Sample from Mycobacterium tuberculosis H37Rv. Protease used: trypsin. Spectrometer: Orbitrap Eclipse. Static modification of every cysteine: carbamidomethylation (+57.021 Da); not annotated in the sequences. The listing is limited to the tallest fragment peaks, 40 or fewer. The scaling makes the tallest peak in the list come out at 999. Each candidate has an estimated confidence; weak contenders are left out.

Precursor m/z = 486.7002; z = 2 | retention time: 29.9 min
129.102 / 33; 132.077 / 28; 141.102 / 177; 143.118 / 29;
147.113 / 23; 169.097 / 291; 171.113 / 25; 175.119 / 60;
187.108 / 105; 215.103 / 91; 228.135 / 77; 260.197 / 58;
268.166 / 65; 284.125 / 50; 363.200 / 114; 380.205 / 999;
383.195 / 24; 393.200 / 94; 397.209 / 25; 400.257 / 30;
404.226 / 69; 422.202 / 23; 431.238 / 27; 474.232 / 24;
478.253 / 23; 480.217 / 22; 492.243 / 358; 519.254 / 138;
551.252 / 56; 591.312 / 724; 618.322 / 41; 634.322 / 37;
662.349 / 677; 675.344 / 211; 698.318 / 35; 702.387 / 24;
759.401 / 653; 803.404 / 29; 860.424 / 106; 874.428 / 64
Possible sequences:
  NCFADM(+15.99)AK: 0.90
Calculated monoisotopic mass: 971.3841 Da; Mass error: +1.8 ppm; Bond coverage: 4 of 7; Species: Mycobacterium tuberculosis; Residues the ladder does not order: N1-C2, D5-A7
Interpreted peaks:
129.102 / 33 <y1-H2O+>; 132.077 / 28 <unknown>; 141.102 / 177 <unknown>; 143.118 / 29 <unknown>;
147.113 / 23 <y1+>; 169.097 / 291 <unknown>; 171.113 / 25 <unknown>; 175.119 / 60 <unknown>;
187.108 / 105 <unknown>; 215.103 / 91 <unknown>; 228.135 / 77 <unknown>; 260.197 / 58 <unknown>;
268.166 / 65 <unknown>; 284.125 / 50 <unknown>; 363.200 / 114 <unknown>; 380.205 / 999 <unknown>;
383.195 / 24 <unknown>; 393.200 / 94 <unknown>; 397.209 / 25 <unknown>; 400.257 / 30 <unknown>;
404.226 / 69 <unknown>; 422.202 / 23 <unknown>; 431.238 / 27 <unknown>; 474.232 / 24 <unknown>;
478.253 / 23 <unknown>; 480.217 / 22 <y4+>; 492.243 / 358 <unknown>; 519.254 / 138 <unknown>;
551.252 / 56 <y5+>; 591.312 / 724 <unknown>; 618.322 / 41 <unknown>; 634.322 / 37 <y6-CH4SO+>;
662.349 / 677 <unknown>; 675.344 / 211 <unknown>; 698.318 / 35 <y6+>; 702.387 / 24 <unknown>;
759.401 / 653 <unknown>; 803.404 / 29 <unknown>; 860.424 / 106 <unknown>; 874.428 / 64 <unknown>
Further peaks fit a co-eluting peptide: VDPAVETSR (2+), giving 175.119: y1+ | 215.103: b2+ | 363.200: y3+ | 383.195: b4+ | 492.243: y4+ | 591.312: y5+ | 662.349: y6+ | 759.401: y7+ | 874.428: y8+